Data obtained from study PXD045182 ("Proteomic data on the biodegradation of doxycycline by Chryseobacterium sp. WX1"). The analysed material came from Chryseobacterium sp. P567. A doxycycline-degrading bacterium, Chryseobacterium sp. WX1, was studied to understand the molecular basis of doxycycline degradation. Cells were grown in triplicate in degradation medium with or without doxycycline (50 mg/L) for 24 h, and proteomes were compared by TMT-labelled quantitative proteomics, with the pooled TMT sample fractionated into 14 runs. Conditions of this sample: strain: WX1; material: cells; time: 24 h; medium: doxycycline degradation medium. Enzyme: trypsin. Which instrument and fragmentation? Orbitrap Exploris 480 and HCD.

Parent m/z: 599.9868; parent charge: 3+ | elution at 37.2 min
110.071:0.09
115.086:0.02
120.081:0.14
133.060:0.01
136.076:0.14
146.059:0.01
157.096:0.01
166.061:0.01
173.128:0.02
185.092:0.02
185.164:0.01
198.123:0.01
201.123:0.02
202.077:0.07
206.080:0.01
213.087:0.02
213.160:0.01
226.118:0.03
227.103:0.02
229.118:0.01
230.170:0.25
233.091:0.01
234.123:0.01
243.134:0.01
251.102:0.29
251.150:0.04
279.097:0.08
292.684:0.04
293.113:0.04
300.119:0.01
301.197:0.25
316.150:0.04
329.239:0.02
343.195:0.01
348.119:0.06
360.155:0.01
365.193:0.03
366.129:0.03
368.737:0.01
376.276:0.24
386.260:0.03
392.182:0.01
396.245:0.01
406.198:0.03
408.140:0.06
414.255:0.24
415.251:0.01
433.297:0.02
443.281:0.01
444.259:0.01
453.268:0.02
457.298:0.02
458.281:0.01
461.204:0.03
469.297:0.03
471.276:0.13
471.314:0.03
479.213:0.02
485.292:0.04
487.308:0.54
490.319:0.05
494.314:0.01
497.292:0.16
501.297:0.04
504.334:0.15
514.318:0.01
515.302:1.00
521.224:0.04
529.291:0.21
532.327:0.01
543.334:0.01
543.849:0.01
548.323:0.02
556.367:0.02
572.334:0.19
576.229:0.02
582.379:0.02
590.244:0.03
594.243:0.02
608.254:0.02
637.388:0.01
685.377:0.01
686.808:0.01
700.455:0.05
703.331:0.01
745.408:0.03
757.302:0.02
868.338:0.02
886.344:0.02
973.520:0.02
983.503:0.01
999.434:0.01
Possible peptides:
  DYSLDYELVVPQK(tmt)	firm, 99%
Calculated mass: 1796.9399 Da; Mass error: -0.8 ppm; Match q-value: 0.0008; Protein: PspC domain-containing protein (EU348_03810, A0A411DIY0); Location: 455-467; Measured neutral mass: 1796.939 Da
Ions assigned:
m/z 136.076: imm(Y)
m/z 230.170: intact tag
m/z 251.102: a2
m/z 279.097: b2
m/z 292.684: y3-NH3++
m/z 301.197: y3++
m/z 316.150: int(SLD)
m/z 348.119: b3-H2O
m/z 366.129: b3
m/z 376.276: y1
m/z 392.182: int(LDY)
m/z 406.198: int(YEL)
m/z 408.140: int(DYE)
m/z 461.204: b4-H2O
m/z 479.213: b4
m/z 487.308: y2-NH3
m/z 504.334: y2
m/z 521.224: int(LDYE)
m/z 576.229: b5-H2O
m/z 594.243: b5
m/z 700.455: y4
m/z 757.302: b6
m/z 868.338: b7-H2O
m/z 886.344: b7
m/z 999.434: b8